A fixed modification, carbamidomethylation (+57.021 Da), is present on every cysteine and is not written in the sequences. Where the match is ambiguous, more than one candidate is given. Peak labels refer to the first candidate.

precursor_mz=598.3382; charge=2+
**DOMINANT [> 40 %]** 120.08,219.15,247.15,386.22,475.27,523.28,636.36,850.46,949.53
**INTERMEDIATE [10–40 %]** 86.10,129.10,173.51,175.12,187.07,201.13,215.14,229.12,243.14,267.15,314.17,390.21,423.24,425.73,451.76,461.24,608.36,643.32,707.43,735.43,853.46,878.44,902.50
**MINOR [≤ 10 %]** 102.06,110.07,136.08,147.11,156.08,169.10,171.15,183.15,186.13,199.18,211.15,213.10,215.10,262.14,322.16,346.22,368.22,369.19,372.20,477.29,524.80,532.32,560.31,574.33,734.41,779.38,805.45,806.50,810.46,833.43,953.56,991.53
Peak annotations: y1 175.12; y3 386.22; y4 523.28; y5 636.36; y6 735.43; y6²⁺ 368.22; y7 850.46; y7²⁺ 425.73; y8 949.53; y8²⁺ 475.27; y9²⁺ 524.80; b2 247.15; b3 346.22; b4 461.24; b5 560.31; b7 810.46; y3-NH3 369.19; y7-NH3 833.43; a2 219.15; a5 532.32; VD internal 215.10; VVD internal 314.17; imm L/I 86.10; imm H 110.07; imm F 120.08
Peptide: FVVDVLHPNR, confident
Mods: none
Theoretical neutral mass: 1194.6509 Da
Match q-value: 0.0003
Species: Saccharomyces cerevisiae
Precursor neutral mass: 1194.662 Da
Specificity: one end was not made by the enzyme
Order taken from the database: P8-N9

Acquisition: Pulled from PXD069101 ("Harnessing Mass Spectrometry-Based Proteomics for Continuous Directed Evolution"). The origin of the sample is Saccharomyces cerevisiae. Proteolytic enzyme: trypsin. Ions fragmented via HCD.